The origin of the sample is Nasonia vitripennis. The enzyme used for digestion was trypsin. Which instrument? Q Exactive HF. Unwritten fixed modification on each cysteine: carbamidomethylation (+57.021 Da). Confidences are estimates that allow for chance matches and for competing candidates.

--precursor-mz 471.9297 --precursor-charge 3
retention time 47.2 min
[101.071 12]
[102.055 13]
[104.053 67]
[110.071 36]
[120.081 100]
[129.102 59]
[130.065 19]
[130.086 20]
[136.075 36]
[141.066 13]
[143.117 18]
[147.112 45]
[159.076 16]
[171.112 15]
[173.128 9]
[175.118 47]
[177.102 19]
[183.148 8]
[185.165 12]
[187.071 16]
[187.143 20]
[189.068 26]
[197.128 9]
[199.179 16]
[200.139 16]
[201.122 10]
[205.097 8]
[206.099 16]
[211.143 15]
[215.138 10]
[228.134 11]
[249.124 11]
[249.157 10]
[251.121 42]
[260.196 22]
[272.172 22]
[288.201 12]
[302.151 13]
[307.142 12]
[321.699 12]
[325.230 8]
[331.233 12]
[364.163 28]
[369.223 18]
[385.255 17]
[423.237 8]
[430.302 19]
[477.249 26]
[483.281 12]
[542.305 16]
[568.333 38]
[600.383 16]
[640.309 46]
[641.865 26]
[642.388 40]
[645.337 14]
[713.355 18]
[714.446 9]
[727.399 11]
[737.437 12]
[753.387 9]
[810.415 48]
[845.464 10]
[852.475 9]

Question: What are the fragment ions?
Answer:
175.118 y1
288.201 y2
385.255 y3
600.383 y5
737.437 y6
369.223 y6++
852.475 y7
483.281 y8++
568.333 y10++
641.865 y11++
251.121 a2
104.053 imm. M
110.071 imm. H
120.081 imm. F

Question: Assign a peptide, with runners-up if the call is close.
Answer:
1. MFGLLDHSKPIR [99%]
Likely co-fragmented peptide: MGIYLGCK (2+), giving y1 147.112, b2 189.068, b3 302.151, y2 307.142, y3 364.163, y4 477.249, y5 640.309, y7 810.415